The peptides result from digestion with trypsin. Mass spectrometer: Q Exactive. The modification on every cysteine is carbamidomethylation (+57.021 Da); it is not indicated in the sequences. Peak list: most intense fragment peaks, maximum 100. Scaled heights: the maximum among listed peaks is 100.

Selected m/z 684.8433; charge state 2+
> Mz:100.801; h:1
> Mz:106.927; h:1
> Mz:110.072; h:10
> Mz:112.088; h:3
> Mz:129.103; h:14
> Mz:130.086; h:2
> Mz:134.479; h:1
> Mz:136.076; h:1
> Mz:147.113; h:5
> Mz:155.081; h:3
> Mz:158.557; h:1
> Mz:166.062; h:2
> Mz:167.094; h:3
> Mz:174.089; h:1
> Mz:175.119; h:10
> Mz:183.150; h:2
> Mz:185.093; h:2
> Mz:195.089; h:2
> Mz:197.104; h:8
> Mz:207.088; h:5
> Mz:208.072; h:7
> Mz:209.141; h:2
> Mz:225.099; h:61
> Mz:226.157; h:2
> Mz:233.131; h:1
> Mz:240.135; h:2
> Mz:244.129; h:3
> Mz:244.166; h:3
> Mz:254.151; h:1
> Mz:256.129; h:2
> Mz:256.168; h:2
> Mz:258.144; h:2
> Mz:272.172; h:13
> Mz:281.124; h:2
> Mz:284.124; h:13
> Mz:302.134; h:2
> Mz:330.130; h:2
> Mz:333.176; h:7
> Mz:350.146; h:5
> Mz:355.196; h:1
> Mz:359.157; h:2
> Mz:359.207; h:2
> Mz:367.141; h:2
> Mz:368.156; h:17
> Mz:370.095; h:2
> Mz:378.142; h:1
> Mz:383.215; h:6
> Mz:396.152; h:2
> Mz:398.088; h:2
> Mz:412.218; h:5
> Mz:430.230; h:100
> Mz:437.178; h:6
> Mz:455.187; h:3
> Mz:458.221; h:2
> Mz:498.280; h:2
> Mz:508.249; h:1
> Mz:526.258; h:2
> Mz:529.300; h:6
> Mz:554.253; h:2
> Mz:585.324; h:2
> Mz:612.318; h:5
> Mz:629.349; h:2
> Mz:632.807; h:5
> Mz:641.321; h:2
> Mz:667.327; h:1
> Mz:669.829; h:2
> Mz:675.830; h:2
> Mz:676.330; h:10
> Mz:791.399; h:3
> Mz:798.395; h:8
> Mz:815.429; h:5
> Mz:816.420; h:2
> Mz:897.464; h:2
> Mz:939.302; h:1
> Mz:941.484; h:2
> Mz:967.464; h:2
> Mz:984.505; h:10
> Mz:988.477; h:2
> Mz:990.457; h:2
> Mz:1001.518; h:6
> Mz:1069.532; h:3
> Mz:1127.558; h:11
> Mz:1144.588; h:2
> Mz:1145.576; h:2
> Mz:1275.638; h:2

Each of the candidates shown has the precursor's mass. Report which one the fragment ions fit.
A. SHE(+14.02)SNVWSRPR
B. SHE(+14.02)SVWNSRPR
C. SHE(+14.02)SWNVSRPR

Pick B, SHE(+14.02)SVWNSRPR. b and y ions with a match: 8 for A, 11 for B and 8 for C.

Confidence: 90%
Fragment ions: 175.119 -> y1 | 272.172 -> y2 | 629.349 -> y5 | 815.429 -> y6 | 1001.518 -> y8 | 1144.588 -> y9 | 641.321 -> y10++ | 225.099 -> b2 | 368.156 -> b3 | 455.187 -> b4 | 554.253 -> b5 | 498.280 -> y4-NH3 | 612.318 -> y5-NH3 | 798.395 -> y6-NH3 | 897.464 -> y7-NH3 | 984.505 -> y8-NH3 | 1127.558 -> y9-NH3 | 632.807 -> y10-NH3++ | 207.088 -> b2-H2O | 350.146 -> b3-H2O | 437.178 -> b4-H2O | 197.104 -> a2 | 526.258 -> a5 | 675.830 -> precursor-H2O++ | 676.330 -> precursor-NH3++ | 281.124 -> internal HE(+14.02) | 110.072 -> immonium H | 112.088 -> immonium R-NH3